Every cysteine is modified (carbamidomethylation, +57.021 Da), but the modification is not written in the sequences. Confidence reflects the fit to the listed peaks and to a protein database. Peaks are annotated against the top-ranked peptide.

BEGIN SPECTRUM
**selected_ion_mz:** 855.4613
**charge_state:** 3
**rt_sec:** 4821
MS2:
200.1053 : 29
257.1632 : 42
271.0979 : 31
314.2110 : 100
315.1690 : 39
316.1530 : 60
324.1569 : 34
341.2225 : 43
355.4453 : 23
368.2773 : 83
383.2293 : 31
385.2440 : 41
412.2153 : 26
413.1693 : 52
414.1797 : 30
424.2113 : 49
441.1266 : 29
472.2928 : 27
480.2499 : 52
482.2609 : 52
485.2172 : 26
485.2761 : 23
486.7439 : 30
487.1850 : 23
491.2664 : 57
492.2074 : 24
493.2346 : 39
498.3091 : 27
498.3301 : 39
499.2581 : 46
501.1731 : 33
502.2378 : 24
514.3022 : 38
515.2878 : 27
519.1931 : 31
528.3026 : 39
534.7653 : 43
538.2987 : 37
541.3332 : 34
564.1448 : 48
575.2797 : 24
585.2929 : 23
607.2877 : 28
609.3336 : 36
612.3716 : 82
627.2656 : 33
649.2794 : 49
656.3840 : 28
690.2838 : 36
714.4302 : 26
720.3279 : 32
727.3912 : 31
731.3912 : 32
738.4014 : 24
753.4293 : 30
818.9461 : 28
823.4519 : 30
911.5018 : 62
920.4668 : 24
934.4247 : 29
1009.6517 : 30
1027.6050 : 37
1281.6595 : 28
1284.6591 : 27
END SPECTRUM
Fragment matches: b3 316.1530, y14²⁺ 818.9461, y4-H2O 472.2928
Leading candidate: SLDLDSIIAEVKAQYEDIAQKSK
Confidence: toss-up
Observed mass: 2563.362 Da

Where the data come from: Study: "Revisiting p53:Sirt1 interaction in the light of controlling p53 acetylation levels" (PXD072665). The sample was taken from Homo sapiens. Recombinant proteins cross-linked with DSBU (50-fold excess, 4 °C, 60 min) or incubated with NAD+; digested with trypsin/AspN or ArgC; nano-LC C18 120 min gradient; timsTOF Pro DDA-PASEF. The sample: material: recombinant Sirt1; treatment: DSBU cross-linking; extract: AspN and trypsin digest. Proteolysis was carried out with trypsin.